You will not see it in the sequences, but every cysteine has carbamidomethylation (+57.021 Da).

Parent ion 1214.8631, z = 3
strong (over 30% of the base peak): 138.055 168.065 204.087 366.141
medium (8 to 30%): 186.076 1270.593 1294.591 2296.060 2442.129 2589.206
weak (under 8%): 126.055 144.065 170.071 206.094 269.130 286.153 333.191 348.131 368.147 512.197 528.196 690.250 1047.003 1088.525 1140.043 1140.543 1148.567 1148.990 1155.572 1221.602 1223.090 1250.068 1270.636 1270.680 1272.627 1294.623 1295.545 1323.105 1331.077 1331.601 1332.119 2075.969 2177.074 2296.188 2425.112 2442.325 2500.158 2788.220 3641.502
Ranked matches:
#1 ERPYWYLFDNVNYTGR carrying about 1550 Da of N-glycan of unsettled composition [90%]
Observed mass: 3641.567 Da
Labelled peaks:
mz,ion
138.055,HexNAc fragment oxonium
144.065,HexNAc fragment oxonium
168.065,HexNAc-2H2O oxonium
186.076,HexNAc-H2O oxonium
204.087,HexNAc oxonium
269.130,b2-NH3
286.153,b2
333.191,y3
366.141,HexHexNAc oxonium
512.197,HexHexNAcFuc oxonium
528.196,Hex2HexNAc oxonium
1047.003,Y0++
1155.572,b8
1250.068,Y2++
1270.593,b9
1323.105,Y2+Fuc++
1331.077,Y3++
2296.060,Y1
2442.129,Y1+Fuc

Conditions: Organism(s): Schistosoma haematobium. Enzyme: trypsin. Tandem mass spectra were obtained on TripleTOF 5600.